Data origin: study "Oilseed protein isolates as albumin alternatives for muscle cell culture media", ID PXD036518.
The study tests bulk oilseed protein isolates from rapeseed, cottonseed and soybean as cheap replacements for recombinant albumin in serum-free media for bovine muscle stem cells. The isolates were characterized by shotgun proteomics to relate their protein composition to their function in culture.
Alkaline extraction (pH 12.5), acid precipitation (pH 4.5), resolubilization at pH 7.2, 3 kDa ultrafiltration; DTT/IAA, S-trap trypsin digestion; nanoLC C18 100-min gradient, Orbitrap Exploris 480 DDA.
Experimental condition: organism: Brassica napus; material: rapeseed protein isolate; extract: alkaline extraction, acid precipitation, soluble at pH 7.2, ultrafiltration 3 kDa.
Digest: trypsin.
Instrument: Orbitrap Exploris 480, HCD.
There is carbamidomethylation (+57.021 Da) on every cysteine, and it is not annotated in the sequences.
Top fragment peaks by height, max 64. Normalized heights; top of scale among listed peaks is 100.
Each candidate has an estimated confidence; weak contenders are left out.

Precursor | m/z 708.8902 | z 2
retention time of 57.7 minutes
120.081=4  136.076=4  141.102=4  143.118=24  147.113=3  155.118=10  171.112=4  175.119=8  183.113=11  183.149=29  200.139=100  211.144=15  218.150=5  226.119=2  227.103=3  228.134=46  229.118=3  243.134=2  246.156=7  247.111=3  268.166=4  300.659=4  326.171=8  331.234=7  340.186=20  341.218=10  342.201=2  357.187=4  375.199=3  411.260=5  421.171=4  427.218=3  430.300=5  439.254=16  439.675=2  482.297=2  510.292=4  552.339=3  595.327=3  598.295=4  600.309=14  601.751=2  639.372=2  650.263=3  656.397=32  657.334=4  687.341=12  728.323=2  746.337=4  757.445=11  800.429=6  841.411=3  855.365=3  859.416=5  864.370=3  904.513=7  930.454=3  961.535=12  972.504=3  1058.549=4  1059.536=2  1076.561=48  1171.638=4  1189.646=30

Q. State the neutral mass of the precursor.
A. Mass (neutral) 1415.766 Da, computed as (m/z − 1.00728) × 2.

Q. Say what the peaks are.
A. {"147.113": "y1 +K", "218.150": "y2 +A", "331.234": "y3 +L", "430.300": "y4 +V", "656.397": "y6 +PE", "757.445": "y7 +T", "904.513": "y8 +F", "961.535": "y9 +G", "1076.561": "y10 +N[Deamidated]", "1189.646": "y11 +L", "595.327": "y11++", "228.134": "b2 +NI", "341.218": "b3 +L", "639.372": "y6-NH3", "1058.549": "y10-H2O", "1059.536": "y10-NH3", "1171.638": "y11-H2O", "841.411": "b8-NH3", "200.139": "a2", "227.103": "PE internal", "229.118": "LN[Deamidated] internal", "326.171": "PEV internal", "342.201": "ILN[Deamidated] internal", "421.171": "N[Deamidated]GFT internal", "427.218": "TPEV internal", "439.254": "PEVL internal", "510.292": "PEVLA internal", "120.081": "immonium F"}

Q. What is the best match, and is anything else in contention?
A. NILN[Deamidated]GFTPEVLAK (prob. 99%)

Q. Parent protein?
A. Cruciferin BnC1 (BnC1, P33523, Brassica napus), residues 241 to 253; the same sequence is also encoded elsewhere (other genes: 8).

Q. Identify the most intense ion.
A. m/z 200.139, ion a2, the first 2 residues (NI), charge 1+, minus CO.

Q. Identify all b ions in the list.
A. b2 and b3.

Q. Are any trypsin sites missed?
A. Count: 0.